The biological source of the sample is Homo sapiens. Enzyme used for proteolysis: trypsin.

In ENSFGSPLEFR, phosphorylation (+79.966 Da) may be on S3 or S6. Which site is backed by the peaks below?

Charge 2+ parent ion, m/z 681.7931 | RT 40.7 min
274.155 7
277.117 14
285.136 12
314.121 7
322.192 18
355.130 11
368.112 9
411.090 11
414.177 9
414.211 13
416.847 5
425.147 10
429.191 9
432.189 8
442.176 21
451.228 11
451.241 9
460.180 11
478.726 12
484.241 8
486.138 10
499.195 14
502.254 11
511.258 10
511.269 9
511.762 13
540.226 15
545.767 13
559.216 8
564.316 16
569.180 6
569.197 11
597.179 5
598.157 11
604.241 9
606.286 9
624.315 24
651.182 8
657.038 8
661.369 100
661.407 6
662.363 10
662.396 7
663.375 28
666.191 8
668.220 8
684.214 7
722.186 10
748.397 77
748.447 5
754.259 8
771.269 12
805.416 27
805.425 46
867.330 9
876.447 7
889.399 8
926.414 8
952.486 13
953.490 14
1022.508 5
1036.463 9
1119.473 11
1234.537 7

Site: S3. Peptide: ENS[Phospho]FGSPLEFR. Putting the modification on S3 matches y6 at 748.397, y7 at 805.416 and y8 at 952.486; putting it on S6 does not.

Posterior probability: 99%
Peak annotations:
y2 +FR 322.192
y3 +E 451.228
y4 +L 564.316
y5 +P 661.369
y6 +S 748.397
y7 +G 805.416
y8 +F 952.486
y9 +S[Phospho] 1119.473
b3 +ENS[Phospho] 411.090
y9-H3PO4++ 511.258
b4-H3PO4 460.180
b5-NH3 598.157
b6-H3PO4 604.241
internal NS[Phospho]FG 486.138
y8 isotope 953.490